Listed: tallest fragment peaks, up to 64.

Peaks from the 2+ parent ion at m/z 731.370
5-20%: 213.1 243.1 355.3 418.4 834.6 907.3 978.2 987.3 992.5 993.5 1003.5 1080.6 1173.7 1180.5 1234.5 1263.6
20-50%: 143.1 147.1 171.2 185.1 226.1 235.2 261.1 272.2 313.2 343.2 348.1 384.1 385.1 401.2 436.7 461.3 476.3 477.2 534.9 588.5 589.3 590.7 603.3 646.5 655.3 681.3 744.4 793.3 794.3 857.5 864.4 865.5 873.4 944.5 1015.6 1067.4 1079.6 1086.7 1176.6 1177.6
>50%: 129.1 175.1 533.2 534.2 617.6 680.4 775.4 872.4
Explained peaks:
ion	m/z
y1	147.1
y2	261.1
y4	476.3
y5	533.2
y6	680.4
y7	793.3
y8	864.4
y9	992.5
y10	1079.6
y11	1176.6
y12++	646.5
b2	171.2
y1-H2O	129.1
y2-H2O	243.1
a2	143.1
a4	355.3
y6 iso1	681.3
y8 iso1	865.5
y10 iso1	1080.6
y11 iso1	1177.6
First choice: GLDPSQALFGSQNK, probability 0.99
Cleavages seen: 11 of 13
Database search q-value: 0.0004
From protein: G-patch domain-containing protein (gpatch1.L, A0A974D322)
Residues: 240-253
Species: Xenopus laevis
Neutral mass: 1460.725 Da
Stretches of unproven order: G1-L2, S11-Q12

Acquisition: The sample was sourced from Xenopus laevis. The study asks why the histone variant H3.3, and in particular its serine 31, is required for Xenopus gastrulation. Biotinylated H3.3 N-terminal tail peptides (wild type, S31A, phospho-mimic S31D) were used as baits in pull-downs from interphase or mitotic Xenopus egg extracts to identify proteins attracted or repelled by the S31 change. The sample: material: egg extract; extract: biotinylated H3.3 N-terminal tail peptide pull-down, streptavidin beads. Proteolytic enzyme: trypsin. MS2 spectra: HCD, acquired on Orbitrap Fusion. The fragment scans are low resolution (about ±0.5 m/z).